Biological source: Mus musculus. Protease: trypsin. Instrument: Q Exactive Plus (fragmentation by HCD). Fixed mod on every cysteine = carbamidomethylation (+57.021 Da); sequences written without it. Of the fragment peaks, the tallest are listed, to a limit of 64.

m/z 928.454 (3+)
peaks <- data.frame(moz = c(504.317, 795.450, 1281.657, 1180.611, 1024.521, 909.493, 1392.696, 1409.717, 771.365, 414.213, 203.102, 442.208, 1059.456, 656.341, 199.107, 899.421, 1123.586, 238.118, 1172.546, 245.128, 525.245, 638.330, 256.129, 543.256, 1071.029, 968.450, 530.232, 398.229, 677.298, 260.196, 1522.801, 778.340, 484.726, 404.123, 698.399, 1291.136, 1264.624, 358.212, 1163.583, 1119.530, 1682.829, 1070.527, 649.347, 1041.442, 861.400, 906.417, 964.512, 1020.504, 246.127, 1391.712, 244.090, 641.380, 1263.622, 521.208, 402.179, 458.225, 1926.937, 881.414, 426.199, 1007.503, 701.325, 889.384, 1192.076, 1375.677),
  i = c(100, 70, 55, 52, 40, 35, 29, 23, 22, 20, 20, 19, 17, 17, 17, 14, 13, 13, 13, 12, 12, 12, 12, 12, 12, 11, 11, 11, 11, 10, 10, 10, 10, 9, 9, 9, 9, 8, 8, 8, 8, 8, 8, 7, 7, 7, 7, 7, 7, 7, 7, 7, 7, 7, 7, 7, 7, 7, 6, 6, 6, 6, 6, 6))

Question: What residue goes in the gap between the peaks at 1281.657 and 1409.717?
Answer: The difference is 128.060, which corresponds to glutamine (Q), residue mass 128.059.

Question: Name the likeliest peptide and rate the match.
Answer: TTPTGWTLDQCIQTGVDNPGHPFIK
Estimated confidence: very strong, 99%

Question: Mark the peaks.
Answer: 199.107: internal-TP; 203.102: b2; 238.118: internal-PTG-H2O; 245.128: internal-PF; 256.129: internal-PTG; 260.196: y2; 358.212: internal-PFI; 398.229: y7++; 402.179: internal-QCI; 404.123: internal-DQC; 426.199: internal-VDNP; 442.208: internal-PTGW; 458.225: b5; 504.317: y4; 543.256: internal-PTGWT; 641.380: y5; 649.347: internal-PGHPFI; 656.341: internal-PTGWTL; 698.399: y6; 795.450: y7; 909.493: y8; 1007.503: y9-NH3; 1024.521: y9; 1070.527: y19++; 1071.029: y19++ M+1; 1123.586: y10; 1180.611: y11; 1192.076: y21++; 1264.624: y12-NH3; 1281.657: y12; 1291.136: y23++; 1391.712: y13-H2O; 1392.696: y13-NH3; 1409.717: y13; 1522.801: y14; 1682.829: y15

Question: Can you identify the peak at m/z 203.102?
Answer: m/z 203.102 is labelled b2, which refers to the first 2 residues (TT), charge 1+.

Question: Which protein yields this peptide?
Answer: Creatine kinase U-type, mitochondrial (Ckmt1, P30275), residues 80 to 104.

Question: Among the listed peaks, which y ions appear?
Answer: y2, y4, y5, y6, y7, y8, y9, y10, y11, y12, y13, y14, y15, y19, y21 and y23.

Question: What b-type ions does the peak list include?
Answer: b2 and b5.